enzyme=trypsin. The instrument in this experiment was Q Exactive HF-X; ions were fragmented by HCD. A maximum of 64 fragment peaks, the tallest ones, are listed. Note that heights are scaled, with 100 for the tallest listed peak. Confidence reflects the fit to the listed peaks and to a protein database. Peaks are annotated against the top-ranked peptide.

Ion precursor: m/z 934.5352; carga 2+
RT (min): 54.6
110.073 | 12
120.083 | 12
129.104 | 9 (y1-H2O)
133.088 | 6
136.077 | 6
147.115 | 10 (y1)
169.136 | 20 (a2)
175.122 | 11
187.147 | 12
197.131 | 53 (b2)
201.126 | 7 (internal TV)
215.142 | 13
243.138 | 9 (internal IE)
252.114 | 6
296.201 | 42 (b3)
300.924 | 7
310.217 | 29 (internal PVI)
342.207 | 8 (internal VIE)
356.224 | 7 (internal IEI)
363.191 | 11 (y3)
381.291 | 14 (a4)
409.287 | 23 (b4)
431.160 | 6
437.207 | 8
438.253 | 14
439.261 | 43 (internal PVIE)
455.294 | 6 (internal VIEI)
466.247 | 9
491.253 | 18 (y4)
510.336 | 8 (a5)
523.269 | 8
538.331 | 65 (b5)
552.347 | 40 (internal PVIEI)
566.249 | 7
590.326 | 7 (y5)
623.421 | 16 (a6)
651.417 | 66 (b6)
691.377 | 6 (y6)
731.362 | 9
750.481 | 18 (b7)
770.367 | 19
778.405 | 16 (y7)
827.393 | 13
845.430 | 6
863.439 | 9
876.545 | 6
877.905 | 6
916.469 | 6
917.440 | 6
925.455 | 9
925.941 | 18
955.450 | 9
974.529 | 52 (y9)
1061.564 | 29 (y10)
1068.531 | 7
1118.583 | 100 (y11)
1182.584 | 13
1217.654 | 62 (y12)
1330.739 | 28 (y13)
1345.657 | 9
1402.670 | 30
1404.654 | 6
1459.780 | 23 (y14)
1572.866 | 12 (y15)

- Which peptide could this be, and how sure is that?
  {"VPVIEIVGSPVSTVQTDK": "secure"}
Likely co-fragmented peptide: LTNHGYNIEFIEMMR, charge 2, m/z 934.46; its peaks: 175.122 y1 | 215.142 b2 | 437.207 y3 | 466.247 b4 | 523.269 b5 | 566.249 y4 | 955.450 y7 | 1068.531 y8 | 1182.584 y9 | 1402.670 y11